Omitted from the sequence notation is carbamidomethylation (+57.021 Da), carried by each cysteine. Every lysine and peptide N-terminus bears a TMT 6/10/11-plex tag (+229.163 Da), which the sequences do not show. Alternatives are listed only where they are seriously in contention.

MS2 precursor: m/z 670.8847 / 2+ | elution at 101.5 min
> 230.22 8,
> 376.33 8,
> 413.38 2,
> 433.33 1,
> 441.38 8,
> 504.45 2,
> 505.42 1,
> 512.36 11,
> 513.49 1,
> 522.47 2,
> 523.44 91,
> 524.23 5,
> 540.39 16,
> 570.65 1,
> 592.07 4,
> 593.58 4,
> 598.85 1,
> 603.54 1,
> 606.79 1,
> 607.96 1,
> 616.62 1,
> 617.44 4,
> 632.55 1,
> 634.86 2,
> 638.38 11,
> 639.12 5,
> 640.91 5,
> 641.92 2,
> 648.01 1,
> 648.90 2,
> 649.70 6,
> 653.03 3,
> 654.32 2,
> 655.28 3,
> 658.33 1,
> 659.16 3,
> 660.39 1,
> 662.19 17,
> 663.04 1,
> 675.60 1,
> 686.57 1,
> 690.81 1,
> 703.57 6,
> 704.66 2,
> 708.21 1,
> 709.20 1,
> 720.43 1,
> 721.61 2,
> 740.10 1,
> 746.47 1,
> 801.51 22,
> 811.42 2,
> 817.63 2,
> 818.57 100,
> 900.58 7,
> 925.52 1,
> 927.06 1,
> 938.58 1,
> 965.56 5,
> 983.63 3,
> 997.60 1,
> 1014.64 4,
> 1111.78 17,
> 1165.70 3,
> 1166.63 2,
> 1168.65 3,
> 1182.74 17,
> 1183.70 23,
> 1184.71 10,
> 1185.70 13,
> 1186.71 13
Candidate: PNVYDFK
Assignment confidence: confident, 99%
Could also be: none found
Calculated mass: 1339.7542 Da
Mass error: +0.5 ppm
Intensity explained: 61%
Backbone bonds with an ion: 6 of 6
Organism: Homo sapiens
Observed mass: 1339.755 Da
Order not fixed by the main ion series: none
Peak labels:
376.33: y1
441.38: b2
512.36: a3
522.47: b3-H2O
523.44: y2
540.39: b3
638.38: y3
662.19: parent-H2O++
703.57: b4
704.66: b4 isotope
801.51: y4
818.57: b5
900.58: y5
965.56: b6
1014.64: y6

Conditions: Sample from Homo sapiens. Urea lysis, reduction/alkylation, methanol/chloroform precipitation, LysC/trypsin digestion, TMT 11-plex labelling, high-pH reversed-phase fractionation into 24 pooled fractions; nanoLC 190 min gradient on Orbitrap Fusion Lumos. Sample conditions: run type: fraction series; strain: Jurkat; material: cells; health: T-cell acute lymphoblastic leukemia cell line; time: 4 hours; tmt channels: vehicle (DMSO) x3, ALV1 1 µM, ALV2 1 µM; fraction: 19. The protein sample was treated with trypsin for digestion. MS instrument: Orbitrap Fusion Lumos | fragmentation: CID. The fragment scans are low resolution (about ±0.5 m/z).